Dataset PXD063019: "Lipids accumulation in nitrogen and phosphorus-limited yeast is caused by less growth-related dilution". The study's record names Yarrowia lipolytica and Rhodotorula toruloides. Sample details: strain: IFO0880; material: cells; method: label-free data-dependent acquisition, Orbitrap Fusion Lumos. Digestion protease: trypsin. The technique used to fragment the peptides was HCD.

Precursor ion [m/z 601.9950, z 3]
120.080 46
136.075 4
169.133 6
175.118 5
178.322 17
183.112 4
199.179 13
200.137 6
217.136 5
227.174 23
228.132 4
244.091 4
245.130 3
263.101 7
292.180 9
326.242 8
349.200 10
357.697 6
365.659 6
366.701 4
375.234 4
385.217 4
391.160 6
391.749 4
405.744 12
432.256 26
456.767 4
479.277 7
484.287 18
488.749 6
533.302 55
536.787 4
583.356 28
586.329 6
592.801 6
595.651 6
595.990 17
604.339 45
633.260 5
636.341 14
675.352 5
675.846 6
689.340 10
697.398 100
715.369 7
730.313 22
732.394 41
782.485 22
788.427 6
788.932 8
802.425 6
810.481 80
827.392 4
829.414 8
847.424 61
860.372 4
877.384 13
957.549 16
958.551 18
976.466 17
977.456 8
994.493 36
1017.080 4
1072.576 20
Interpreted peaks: 175.118 = y1 | 375.234 = y3 | 432.256 = y4 | 533.302 = y5 | 604.339 = y6 | 732.394 = y7 | 366.701 = y7++ | 847.424 = y8 | 994.493 = y9 | 385.217 = b3 | 484.287 = b4 | 583.356 = b5 | 292.180 = b5++ | 697.398 = b6 | 349.200 = b6++ | 810.481 = b7 | 405.744 = b7++ | 957.549 = b8 | 479.277 = b8++ | 1072.576 = b9 | 536.787 = b9++ | 636.341 = b11++ | 715.369 = b13++ | 586.329 = y6-H2O | 357.697 = y7-H2O++ | 829.414 = y8-H2O | 488.749 = y9-H2O++ | 120.080 = b2-NH3++ | 782.485 = a7 | 595.990 = p-H2O+++ | 200.137 = internal NI-CO | 228.132 = internal NI | 244.091 = internal DQ | 263.101 = internal FD | 391.160 = internal FDQ | 958.551 = b8 iso1
Putative IDs:
#1 RVEVVNIFDQATGSLR 0.99
Explained intensity: 77% | Bonds covered: 12 of 15 | Neutral mass: 1802.963 Da | Order not fixed by the main ion series: R1-E3, S14-L15